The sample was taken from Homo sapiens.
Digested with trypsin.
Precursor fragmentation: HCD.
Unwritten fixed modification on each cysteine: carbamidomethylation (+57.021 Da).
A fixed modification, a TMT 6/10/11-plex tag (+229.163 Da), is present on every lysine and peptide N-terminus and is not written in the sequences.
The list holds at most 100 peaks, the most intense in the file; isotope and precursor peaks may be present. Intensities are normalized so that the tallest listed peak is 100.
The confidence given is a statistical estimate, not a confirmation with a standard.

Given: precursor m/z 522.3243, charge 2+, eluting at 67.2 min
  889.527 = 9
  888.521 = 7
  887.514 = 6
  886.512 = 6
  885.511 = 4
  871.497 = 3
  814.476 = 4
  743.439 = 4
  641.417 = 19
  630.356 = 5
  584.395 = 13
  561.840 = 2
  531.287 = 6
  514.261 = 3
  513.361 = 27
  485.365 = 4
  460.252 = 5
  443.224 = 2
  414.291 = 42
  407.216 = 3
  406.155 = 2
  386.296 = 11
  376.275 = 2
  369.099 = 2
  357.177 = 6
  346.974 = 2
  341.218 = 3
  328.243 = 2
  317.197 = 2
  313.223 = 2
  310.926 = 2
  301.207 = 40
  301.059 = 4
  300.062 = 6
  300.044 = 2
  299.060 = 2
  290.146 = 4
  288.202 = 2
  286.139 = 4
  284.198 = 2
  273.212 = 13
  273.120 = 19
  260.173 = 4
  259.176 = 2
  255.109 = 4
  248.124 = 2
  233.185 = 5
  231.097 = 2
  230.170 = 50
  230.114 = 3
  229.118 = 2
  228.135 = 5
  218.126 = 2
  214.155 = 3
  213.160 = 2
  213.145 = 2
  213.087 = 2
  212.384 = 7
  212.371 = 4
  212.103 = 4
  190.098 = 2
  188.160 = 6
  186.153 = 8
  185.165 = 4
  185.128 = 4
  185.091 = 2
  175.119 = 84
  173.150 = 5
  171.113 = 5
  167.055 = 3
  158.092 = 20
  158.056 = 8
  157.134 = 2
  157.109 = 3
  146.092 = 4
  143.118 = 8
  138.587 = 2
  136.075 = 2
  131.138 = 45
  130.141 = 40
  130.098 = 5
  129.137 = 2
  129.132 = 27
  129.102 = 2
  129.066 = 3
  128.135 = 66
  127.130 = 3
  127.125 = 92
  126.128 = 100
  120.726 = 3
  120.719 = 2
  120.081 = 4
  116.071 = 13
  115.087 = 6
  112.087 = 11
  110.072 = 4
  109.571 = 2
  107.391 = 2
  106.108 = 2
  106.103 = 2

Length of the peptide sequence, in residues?
Length: 8 residues.

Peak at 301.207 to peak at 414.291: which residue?
The gap is 113.084, which matches leucine or isoleucine (L/I), residue mass 113.084.

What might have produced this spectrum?
ALVAGIDR (confidence 0.99)

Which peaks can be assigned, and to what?
126.128 (reporter ion) | 127.125 (reporter ion) | 175.119 (y1) | 128.135 (reporter ion) | 230.170 (cleaved tag) | 131.138 (reporter ion) | 414.291 (b2) | 301.207 (b1) | 130.141 (reporter ion) | 513.361 (b3) | 129.132 (reporter ion) | 158.092 (y1-NH3) | 641.417 (b5) | 273.120 (y2-NH3) | 273.212 (a1) | 584.395 (b4) | 112.087 (imm. R-NH3) | 386.296 (a2) | 143.118 (internal-VA-CO) | 357.177 (internal-AGID) | 531.287 (y5) | 228.135 (internal-VAG) | 630.356 (y6) | 171.113 (internal-VA) | 460.252 (y4) | 185.165 (internal-LV-CO) | 485.365 (a3) | 286.139 (internal-GID) | 290.146 (y2) | 743.439 (y7) | 127.130 (reporter ion) | 341.218 (internal-LVAG) | 514.261 (y5-NH3) | 129.066 (internal-AG) | 157.109 (y1-H2O) | 129.137 (reporter ion) | 213.160 (internal-LV) | 443.224 (y4-NH3) | 229.118 (internal-ID) | 284.198 (internal-LVA)

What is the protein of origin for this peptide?
Large ribosomal subunit protein eL27 (RPL27, P61353), residues 41 to 48.

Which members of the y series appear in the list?
y1, y2, y4, y5, y6 and y7.